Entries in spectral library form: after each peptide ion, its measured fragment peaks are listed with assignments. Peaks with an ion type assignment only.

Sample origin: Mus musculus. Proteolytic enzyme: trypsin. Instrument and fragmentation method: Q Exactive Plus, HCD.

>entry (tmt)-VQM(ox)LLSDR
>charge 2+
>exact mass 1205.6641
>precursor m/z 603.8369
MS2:
(101.071,3) <imm(Q)>
(112.087,3) <imm(R-NH3)>
(158.092,6) <y1-NH3>
(175.118,39) <y1>
(230.169,34) <cleaved tag>
(273.119,3) <y2-NH3>
(290.146,2) <y2>
(301.243,12) <a1>
(329.238,11) <b1>
(360.151,3) <y3-NH3>
(377.177,2) <y3>
(429.301,3) <a2>
(457.295,8) <b2>
(490.264,2) <y4>
(540.333,6) <b3-CH4SO>
(571.839,100) <precursor-CH4SO++>
(594.833,2) <precursor-H2O++>
(653.417,7) <b4-CH4SO>
(686.380,2) <y6-CH4SO>
(717.414,2) <b4>
(766.499,3) <b5-CH4SO>
(814.437,6) <y7-CH4SO>
(968.560,7) <b7-CH4SO>
Confidence: near certain

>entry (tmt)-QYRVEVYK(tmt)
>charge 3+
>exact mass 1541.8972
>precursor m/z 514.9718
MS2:
(102.055,11) <imm(E)>
(112.087,6) <imm(R-NH3)>
(136.075,40) <imm(Y)>
(230.169,100) <cleaved tag>
(330.232,7) <a1>
(339.199,22) <b3++>
(358.228,30) <b1>
(376.274,46) <y1>
(453.254,26) <b5++>
(521.291,11) <b2>
(539.337,38) <y2>
(638.404,17) <y3>
(660.364,24) <b3-NH3>
(759.432,12) <b4-NH3>
(767.446,8) <y4>
(866.515,7) <y5>
(888.474,14) <b5-NH3>
Confidence: near certain